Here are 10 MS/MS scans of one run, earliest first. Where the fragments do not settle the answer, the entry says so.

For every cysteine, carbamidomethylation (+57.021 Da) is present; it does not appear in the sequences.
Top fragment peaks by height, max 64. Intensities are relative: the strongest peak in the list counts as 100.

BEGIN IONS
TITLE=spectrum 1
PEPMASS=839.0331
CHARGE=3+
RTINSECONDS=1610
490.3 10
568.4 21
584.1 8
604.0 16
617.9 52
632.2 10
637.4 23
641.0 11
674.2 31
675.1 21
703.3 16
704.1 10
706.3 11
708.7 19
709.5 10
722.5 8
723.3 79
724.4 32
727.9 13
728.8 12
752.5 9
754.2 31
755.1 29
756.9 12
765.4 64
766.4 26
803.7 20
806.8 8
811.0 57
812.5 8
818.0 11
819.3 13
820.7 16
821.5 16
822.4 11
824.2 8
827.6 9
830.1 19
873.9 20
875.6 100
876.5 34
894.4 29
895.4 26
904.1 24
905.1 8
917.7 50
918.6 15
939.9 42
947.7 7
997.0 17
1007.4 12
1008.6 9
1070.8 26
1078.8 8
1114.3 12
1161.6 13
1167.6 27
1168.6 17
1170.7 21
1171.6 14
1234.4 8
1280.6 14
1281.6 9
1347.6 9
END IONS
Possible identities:
#1 HNCDHAEDVGVICLEGADM[+15.9949]SLR isolated at M+1, confident
Mods: oxidation on M19
Formula: C100H160N32O38S3
Calculated mass: 2513.0733 Da
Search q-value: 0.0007
Protein's organism: Equus caballus
Peak identities: b8++ at 490.3 | b10++ at 568.4 | b11++ at 617.9 | y5+ at 637.4 | y11++ at 641.0 | b12++ at 674.2 | b13++ at 754.2 | y7+ at 765.4 | y7+ isotope at 766.4 | b14++ at 811.0 | b15++ at 875.6 | y8+ at 894.4 | b16++ at 904.1 | b18++ at 997.0 | y9+ at 1007.4 | y9+ isotope at 1008.6 | b19++ at 1070.8 | b20++ at 1114.3 | b21-H2O++ at 1161.6 | y10+ at 1167.6 | y10+ isotope at 1168.6 | b21++ at 1170.7 | b12+ at 1347.6

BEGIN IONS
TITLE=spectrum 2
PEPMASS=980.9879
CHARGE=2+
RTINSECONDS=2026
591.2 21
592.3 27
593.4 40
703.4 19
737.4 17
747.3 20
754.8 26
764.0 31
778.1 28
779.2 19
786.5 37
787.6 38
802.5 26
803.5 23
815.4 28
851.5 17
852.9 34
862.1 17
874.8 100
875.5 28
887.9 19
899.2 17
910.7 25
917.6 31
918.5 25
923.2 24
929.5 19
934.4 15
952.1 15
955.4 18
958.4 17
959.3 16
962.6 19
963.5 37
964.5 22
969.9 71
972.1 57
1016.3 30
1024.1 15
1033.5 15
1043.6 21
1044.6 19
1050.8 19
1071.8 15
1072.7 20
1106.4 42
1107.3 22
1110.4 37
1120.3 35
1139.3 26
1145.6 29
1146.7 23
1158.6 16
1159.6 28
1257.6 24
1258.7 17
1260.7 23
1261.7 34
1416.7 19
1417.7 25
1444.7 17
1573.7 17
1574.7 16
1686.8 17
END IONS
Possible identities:
#1 KAENTGVDLDDVWELQK isolated at M+1, likely
Peak identities: y5+ at 703.4 | y6+ at 802.5 | b8+ at 815.4 | y7+ at 917.6 | b10+ at 1043.6 | y9+ at 1145.6 | y9+ isotope at 1146.7 | b11+ at 1158.6 | b12+ at 1257.6 | b12+ isotope at 1258.7 | y10+ at 1260.7 | y12+ at 1416.7

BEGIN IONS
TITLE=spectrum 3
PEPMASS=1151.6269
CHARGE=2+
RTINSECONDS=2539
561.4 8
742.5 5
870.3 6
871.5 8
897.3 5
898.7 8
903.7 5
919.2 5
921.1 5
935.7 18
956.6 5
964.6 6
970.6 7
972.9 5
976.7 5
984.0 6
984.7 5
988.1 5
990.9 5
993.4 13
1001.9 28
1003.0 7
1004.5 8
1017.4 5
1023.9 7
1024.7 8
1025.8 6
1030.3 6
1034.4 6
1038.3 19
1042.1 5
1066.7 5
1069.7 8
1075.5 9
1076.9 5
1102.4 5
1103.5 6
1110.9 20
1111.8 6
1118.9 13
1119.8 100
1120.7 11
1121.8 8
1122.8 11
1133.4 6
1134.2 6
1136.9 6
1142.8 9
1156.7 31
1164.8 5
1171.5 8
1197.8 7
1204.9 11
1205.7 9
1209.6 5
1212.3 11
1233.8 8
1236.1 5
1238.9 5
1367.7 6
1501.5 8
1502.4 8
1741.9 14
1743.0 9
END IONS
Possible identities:
#1 KAVFN[+0.9840]GLNQM[+15.9949]IVVELGTNPLK, likely
Peak identities: b5+ at 561.4 | y7+ at 742.5 | y8+ at 871.5 | b9-NH3+ at 956.6 | y9+ at 970.6 | y10+ at 1069.7 | b10-NH3+ at 1103.5 | parent-H2O++ at 1142.8 | y11-H2O+ at 1164.8 | b11+ at 1233.8 | y16+ at 1741.9 | y16+ isotope at 1743.0

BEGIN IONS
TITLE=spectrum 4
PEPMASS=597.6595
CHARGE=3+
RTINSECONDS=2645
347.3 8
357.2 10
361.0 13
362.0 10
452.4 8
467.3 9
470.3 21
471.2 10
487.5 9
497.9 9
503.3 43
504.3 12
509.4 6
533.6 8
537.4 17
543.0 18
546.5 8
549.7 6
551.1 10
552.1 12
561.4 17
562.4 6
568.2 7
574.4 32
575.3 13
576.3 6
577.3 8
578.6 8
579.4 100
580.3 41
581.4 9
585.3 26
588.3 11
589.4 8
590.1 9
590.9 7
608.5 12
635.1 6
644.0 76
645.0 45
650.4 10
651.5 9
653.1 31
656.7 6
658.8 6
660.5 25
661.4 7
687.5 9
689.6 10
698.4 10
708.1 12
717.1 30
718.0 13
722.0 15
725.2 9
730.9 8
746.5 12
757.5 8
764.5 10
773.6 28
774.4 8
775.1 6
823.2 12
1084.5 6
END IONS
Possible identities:
#1 GSVLLDLSETSLAGVAEK isolated at M+2, confident
Mods: none
Formula: C77H133N19O29
Calculated mass: 1787.9517 Da
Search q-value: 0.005
Protein's organism: Equus caballus
Peak identities: y3+ at 347.3 | b4+ at 357.2 | b5-H2O+ at 452.4 | b5+ at 470.3 | y5+ at 503.3 | y5+ isotope at 504.3 | y11++ at 546.5 | b11++ at 552.1 | y6+ at 574.4 | y6+ isotope at 575.3 | b6+ at 585.3 | b12++ at 608.5 | b13-H2O++ at 635.1 | b13++ at 644.0 | y13++ at 660.5 | y7+ at 687.5 | b7+ at 698.4 | y14++ at 717.1 | b15++ at 722.0 | y15++ at 773.6 | y16++ at 823.2 | b11-H2O+ at 1084.5

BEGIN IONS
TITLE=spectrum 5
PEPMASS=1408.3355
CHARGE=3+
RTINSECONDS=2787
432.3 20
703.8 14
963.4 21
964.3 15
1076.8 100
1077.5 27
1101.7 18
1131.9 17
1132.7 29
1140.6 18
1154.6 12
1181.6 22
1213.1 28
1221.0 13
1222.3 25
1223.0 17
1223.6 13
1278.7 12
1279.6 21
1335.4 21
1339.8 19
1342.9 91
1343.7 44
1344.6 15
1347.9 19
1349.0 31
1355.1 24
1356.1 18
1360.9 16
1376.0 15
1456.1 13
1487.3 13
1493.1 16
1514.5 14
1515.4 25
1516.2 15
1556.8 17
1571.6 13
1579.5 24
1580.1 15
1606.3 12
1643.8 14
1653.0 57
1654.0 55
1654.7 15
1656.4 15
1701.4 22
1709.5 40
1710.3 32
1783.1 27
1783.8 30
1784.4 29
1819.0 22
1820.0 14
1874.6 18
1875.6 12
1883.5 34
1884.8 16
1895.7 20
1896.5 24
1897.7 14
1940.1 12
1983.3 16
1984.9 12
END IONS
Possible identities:
#1 AANSLEAFIFETQ[+0.9840]DKLYQPEYQEVSTEEQREDISGR isolated at M+1, possible
#2 AANSLEAFIFETQDKLYQPEYQEVSTEEQREDISGR isolated at M+2, unlikely
#3 AANSLEAFIFETQDKLYQ[+0.9840]PEYQEVSTEEQREDISGR isolated at M+1, unlikely
Protein's organism: Equus caballus
Peak identities for the first candidate: y4+ at 432.3 | y12++ at 703.8 | y18++ at 1076.8 | y30+++ or y20-H2O++ at 1213.1 | y21++ at 1278.7 | y22++ at 1342.9 | y34+++ at 1360.9 | y25++ at 1515.4 | y26++ at 1580.1 | y27++ at 1653.0 | y28++ at 1709.5 | y29++ at 1783.8 | y30++ at 1819.0 | y31++ at 1883.5 | b32++ at 1895.7 | y32++ at 1940.1 | y33++ at 1983.3

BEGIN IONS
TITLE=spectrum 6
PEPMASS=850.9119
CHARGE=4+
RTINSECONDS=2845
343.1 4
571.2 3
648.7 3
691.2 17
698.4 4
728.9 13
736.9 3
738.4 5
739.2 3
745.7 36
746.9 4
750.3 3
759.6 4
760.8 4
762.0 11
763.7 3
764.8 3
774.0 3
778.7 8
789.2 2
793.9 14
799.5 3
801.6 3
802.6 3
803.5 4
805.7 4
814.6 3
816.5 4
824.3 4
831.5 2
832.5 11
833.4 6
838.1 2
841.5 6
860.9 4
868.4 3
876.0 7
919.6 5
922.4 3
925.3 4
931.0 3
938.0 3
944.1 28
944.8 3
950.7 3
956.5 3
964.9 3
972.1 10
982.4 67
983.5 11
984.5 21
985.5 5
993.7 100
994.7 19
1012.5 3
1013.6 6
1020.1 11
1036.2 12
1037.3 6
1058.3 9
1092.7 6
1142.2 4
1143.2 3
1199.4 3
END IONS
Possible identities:
#1 DLNLDGFNDIVIGAPLEDDHGGAVYIYHGSGR isolated at M+1, probable
Mods: none
Formula: C150H223N41O50
Calculated mass: 3398.6167 Da
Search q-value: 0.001
Protein's organism: Equus caballus
Peak identities: b3+ at 343.1 | b5+ at 571.2 | y20+++ at 691.2 | y21+++ at 728.9 | y22+++ at 762.0 | y27+++ at 944.1 | b18++ at 956.5 | y18++ at 972.1 | y28+++ at 982.4 | y29+++ at 1020.1 | y20++ at 1036.2 | y30+++ at 1058.3 | y21++ at 1092.7 | y22++ at 1142.2

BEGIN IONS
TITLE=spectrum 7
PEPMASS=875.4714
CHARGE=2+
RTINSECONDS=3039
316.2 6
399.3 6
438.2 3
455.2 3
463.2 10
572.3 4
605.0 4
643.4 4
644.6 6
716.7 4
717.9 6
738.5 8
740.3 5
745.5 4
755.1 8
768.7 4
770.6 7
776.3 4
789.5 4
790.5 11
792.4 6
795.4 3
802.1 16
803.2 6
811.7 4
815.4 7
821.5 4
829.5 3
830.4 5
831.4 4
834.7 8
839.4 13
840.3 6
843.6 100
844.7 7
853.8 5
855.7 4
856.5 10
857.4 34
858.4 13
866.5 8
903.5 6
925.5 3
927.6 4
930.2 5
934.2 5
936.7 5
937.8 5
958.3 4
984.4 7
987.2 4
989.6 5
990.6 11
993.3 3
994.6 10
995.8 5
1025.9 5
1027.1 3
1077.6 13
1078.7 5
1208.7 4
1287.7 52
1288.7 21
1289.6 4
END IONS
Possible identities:
#1 FPAM[+15.9949]PLSSLFANAVLR, probable
Mods: oxidation on M4
Formula: C81H128N20O21S
Calculated mass: 1748.9284 Da
Precursor error: -0.1 ppm
Peak identities: b3+ at 316.2 | b4+ at 463.2 | y5+ at 572.3 | y6+ at 643.4 | y13++ at 717.9 | y7+ at 790.5 | y15++ at 802.1 | parent-H2O++ at 866.5 | y8+ at 903.5 | y9+ at 990.6 | y10+ at 1077.6 | y10+ isotope at 1078.7 | y12+ at 1287.7 | y12+ isotope at 1288.7

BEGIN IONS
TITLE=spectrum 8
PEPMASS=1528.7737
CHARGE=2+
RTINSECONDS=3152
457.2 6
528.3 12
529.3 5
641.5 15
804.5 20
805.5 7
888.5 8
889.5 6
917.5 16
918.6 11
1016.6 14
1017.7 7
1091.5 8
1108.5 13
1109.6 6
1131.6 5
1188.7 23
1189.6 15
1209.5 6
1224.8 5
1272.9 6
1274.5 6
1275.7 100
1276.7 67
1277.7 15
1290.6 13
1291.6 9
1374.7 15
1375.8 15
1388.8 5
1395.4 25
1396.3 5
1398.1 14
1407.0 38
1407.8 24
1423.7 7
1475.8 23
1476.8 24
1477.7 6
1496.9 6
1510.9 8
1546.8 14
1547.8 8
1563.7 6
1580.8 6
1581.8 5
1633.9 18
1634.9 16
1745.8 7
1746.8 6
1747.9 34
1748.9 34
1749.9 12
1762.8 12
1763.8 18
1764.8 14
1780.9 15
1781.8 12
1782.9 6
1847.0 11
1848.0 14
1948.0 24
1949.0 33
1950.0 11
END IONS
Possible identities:
#1 NEPLASYLGYTVNSATVSGDVLYIAGQPR isolated at M+1, probable
Mods: none
Formula: C136H211N35O45
Calculated mass: 3054.5298 Da
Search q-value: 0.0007
Protein's organism: Equus caballus
Peak identities: y4+ at 457.2 | y5+ at 528.3 | y5+ isotope at 529.3 | y6+ at 641.5 | y7+ at 804.5 | y7+ isotope at 805.5 | b8+ at 888.5 | y8+ at 917.5 | y8+ isotope at 918.6 | y9+ at 1016.6 | y9+ isotope at 1017.7 | b10-NH3+ at 1091.5 | b10+ at 1108.5 | b10+ isotope at 1109.6 | y10+ at 1131.6 | y11+ at 1188.7 | y11+ isotope at 1189.6 | b11+ at 1209.5 | y12+ at 1275.7 | y12+ isotope at 1276.7 | b12-H2O+ at 1290.6 | y13+ at 1374.7 | y13+ isotope at 1375.8 | y27++ at 1407.0 | y14+ at 1475.8 | y14+ isotope at 1476.8 | y15+ at 1546.8 | y15+ isotope at 1547.8 | b15-NH3+ at 1563.7 | b15+ at 1580.8 | b15+ isotope at 1581.8 | y16+ at 1633.9 | y16+ isotope at 1634.9 | y17+ at 1747.9 | y17+ isotope at 1748.9 | b17-H2O+ at 1762.8 | b17-NH3+ at 1763.8 | b17-NH3+ isotope at 1764.8 | b17+ at 1780.9 | b17+ isotope at 1781.8 | y18+ at 1847.0 | y18+ isotope at 1848.0 | y19+ at 1948.0 | y19+ isotope at 1949.0

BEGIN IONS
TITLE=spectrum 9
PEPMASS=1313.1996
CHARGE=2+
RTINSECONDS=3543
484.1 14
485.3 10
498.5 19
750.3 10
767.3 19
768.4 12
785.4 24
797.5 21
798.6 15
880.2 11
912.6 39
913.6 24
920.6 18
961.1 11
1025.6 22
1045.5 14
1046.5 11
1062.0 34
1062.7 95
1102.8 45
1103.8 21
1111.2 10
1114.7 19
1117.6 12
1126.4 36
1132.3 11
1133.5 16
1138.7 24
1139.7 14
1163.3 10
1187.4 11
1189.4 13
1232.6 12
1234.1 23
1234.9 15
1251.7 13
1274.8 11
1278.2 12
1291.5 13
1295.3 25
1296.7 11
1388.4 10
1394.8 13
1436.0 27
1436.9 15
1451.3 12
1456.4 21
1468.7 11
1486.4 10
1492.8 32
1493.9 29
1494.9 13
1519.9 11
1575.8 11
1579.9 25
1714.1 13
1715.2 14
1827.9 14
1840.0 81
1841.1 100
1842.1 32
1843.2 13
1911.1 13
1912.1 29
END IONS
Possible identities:
#1 TGGSAQPDAPYSGPSLLIDSLVLLPR isolated at M+1, confident
Mods: none
Formula: C117H190N30O38
Calculated mass: 2623.3857 Da
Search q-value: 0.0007
Protein's organism: Equus caballus
Peak identities: y4+ at 498.5 | b9-H2O+ at 767.3 | b9+ at 785.4 | y7+ at 797.5 | y8+ at 912.6 | y8+ isotope at 913.6 | y17++ at 920.6 | y9+ at 1025.6 | b11+ at 1045.5 | b11+ isotope at 1046.5 | y20++ at 1062.0 | y21++ at 1126.4 | b12+ at 1132.3 | y10+ at 1138.7 | y10+ isotope at 1139.7 | b13+ at 1189.4 | y11+ at 1251.7 | y13+ at 1436.0 | y13+ isotope at 1436.9 | b16-H2O+ at 1468.7 | y14+ at 1492.8 | y14+ isotope at 1493.9 | y15+ at 1579.9 | b19+ at 1827.9 | y17+ at 1840.0 | y17+ isotope at 1841.1 | y18+ at 1911.1

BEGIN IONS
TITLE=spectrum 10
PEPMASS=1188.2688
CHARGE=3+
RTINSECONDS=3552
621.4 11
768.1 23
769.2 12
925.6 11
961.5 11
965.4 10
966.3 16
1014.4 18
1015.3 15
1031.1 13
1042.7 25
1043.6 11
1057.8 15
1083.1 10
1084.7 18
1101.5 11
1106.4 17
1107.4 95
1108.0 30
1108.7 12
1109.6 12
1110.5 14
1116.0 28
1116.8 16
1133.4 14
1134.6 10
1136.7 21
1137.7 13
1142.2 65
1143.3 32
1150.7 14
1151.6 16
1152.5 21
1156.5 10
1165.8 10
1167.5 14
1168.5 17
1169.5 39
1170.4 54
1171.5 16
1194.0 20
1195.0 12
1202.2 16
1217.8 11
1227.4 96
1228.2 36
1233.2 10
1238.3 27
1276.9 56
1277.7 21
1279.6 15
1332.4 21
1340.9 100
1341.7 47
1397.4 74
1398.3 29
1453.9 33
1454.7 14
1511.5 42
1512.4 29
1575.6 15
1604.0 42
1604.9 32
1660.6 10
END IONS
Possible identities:
#1 LEIGQDLIQVAVAQYADTVRPEFYFNSYPSK isolated at M+1, confident
Mods: none
Formula: C164H245N39O50
Calculated mass: 3560.7828 Da
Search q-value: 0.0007
Protein's organism: Equus caballus
Peak identities: y12++ at 768.1 | y15++ at 925.6 | b18++ at 965.4 | y17++ at 1042.7 | y18++ at 1106.4 | y29+++ at 1107.4 | b10+ at 1109.6 | y19++ at 1142.2 | y9+ at 1152.5 | y21++ at 1227.4 | y22++ at 1276.9 | b12+ or b23++ at 1279.6 | y23++ at 1340.9 | y24++ at 1397.4 | y25++ at 1453.9 | y26++ at 1511.5 | y27++ at 1575.6 | y28++ at 1604.0 | y29++ at 1660.6

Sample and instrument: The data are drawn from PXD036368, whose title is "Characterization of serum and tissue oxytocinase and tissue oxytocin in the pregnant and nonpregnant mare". Material from Equus caballus was analysed. Proteolytic enzyme: trypsin. The experiment used Orbitrap Fusion as its mass spectrometer. Fragment m/z values are accurate only to about 0.5.